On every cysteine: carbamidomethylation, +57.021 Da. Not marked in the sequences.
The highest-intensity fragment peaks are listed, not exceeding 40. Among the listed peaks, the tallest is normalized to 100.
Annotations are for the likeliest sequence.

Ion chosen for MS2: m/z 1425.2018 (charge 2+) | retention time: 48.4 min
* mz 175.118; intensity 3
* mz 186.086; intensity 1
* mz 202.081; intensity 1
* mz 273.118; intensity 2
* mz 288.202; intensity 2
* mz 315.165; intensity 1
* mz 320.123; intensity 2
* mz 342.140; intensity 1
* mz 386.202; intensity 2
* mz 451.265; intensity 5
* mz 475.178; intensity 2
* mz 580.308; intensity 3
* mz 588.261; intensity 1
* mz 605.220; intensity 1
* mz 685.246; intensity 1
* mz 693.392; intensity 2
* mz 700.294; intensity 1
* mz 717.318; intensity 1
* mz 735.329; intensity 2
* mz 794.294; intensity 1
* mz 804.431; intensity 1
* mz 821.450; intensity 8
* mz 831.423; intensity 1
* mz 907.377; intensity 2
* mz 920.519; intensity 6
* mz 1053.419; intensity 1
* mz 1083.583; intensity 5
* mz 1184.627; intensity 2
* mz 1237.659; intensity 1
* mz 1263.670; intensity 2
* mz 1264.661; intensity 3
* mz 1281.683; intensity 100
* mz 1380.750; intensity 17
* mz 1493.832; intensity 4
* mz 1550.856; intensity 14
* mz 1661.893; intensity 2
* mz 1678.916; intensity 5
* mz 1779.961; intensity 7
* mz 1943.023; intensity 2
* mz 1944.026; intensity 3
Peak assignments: 175.118 y1+ +R, 288.202 y2+ +L, 451.265 y3+ +Y, 580.308 y4+ +E, 693.392 y5+ +L, 821.450 y6+ +Q, 920.519 y7+ +V, 1083.583 y8+ +Y, 1184.627 y9+ +T, 1281.683 y10+ +P, 1380.750 y11+ +V, 1493.832 y12+ +L, 1550.856 y13+ +G, 1678.916 y14+ +Q, 1779.961 y15+ +T, 1943.023 y16+ +Y, 315.165 b3+ +ISN, 386.202 b4+ +A, 588.261 b6+ +SD, 735.329 b7+ +F, 907.377 b9+ +GD, 804.431 y6-NH3+, 1263.670 y10-H2O+, 1264.661 y10-NH3+, 1661.893 y14-NH3+, 717.318 b7-H2O+, 1053.419 b10-NH3+, 186.086 internal NA, 202.081 internal SN, 273.118 internal SNA, 320.123 internal DFG, 1944.026 y16+ 13C
Sequences that fit: {"ISNASDFGDYTQGLVPTYVQLEYLR": "99%"}
PTMs: none | Formula: C129H193N31O42 | Calculated monoisotopic mass: 2848.3919 Da | Mass error: -1.0 ppm | Explained intensity: 95% | Bond coverage: 20 of 24 | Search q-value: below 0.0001 | Protein: Peptidase S41, subfamily S41A unassigned peptidases (Fjoh_0093, A5FNT1) | Protein's organism: Flavobacterium johnsoniae

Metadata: Sample source (organism): Flavobacterium johnsoniae UW101. Recorded for this sample: strain: UW101; extract: SDS-PAGE gel bands, trypsin digest. Enzymatic digestion was performed using trypsin. MS/MS acquired on Orbitrap Fusion Lumos.